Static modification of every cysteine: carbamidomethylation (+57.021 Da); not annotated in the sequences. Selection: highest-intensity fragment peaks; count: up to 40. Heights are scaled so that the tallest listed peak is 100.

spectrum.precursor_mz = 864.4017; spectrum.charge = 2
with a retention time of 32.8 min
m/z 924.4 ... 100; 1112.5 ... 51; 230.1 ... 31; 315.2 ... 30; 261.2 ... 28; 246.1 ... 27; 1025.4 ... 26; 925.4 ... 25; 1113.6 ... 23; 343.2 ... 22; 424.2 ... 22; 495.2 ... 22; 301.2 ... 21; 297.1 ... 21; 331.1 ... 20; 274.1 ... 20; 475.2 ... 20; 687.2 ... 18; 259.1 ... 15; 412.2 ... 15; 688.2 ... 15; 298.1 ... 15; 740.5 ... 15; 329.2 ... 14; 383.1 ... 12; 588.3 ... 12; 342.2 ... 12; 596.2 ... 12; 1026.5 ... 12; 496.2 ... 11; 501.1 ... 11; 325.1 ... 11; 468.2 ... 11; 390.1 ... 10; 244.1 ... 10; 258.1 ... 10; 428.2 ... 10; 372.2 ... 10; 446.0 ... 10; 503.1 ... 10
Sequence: GDGLCLSTPSGSTAYNK - 0.99
Molecular formula: C71H114N20O28S; Share of listed intensity explained: 61%; Cleavages seen: 11 of 16; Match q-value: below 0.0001; Protein: NAD kinase 1 (ppnKA, O31612); Location: 149-165; Organism: Bacillus subtilis; Precursor neutral mass: 1726.789 Da; Residues whose order the peaks leave open: G1-G3, P9-S10, G11-S12, N16-K17
Fragment annotation: 261.2 is y2 | 424.2 is y3 | 495.2 is y4 | 596.2 is y5 | 740.5 is y7 | 924.4 is y9 | 1025.4 is y10 | 1112.5 is y11 | 230.1 is b3 | 343.2 is b4 | 503.1 is b5 | 244.1 is y2-NH3 | 325.1 is b4-H2O | 315.2 is a4 | 475.2 is a5 | 588.3 is a6 | 925.4 is y9 iso1 | 1026.5 is y10 iso1 | 1113.6 is y11 iso1

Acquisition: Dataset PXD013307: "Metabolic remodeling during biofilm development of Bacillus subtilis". The sample was sourced from Bacillus subtilis subsp. subtilis NCIB 3610 = ATCC 6051 = DSM 10. The sample: strain: NCIB 3610; material: pellicle biofilm cells; time: 28 h. Digestion of the proteins employed trypsin. Fragmentation was done with HCD. Fragment masses are of low resolution, good to about 0.5 m/z.